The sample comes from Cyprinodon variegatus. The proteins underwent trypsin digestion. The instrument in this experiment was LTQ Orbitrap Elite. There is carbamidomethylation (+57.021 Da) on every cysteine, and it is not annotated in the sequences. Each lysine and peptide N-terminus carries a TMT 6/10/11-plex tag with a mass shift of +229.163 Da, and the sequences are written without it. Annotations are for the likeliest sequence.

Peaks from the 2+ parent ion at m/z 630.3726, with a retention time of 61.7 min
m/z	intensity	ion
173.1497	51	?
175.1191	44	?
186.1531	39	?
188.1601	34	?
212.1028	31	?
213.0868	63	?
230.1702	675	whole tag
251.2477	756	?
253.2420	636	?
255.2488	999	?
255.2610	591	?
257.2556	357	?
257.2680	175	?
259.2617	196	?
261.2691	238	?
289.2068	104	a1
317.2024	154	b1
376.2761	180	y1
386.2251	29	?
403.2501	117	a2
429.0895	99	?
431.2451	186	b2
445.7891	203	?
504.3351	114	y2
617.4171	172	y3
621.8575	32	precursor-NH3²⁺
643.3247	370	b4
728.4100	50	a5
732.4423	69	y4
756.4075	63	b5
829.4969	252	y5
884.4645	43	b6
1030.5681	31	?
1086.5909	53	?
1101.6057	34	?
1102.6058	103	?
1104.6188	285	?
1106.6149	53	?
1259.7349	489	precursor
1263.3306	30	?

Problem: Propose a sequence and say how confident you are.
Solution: SNPDIQK
Estimated confidence: confident, 99%

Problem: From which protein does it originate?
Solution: Beta-hexosaminidase (A0A3Q2CRX3), residues 349 to 355 (not unique: other genes encoding it, 1).

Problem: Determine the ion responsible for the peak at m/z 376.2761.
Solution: The peak at m/z 376.2761 is y1: the last residue (K), charge 1+.

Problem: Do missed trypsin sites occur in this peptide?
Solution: Zero missed sites.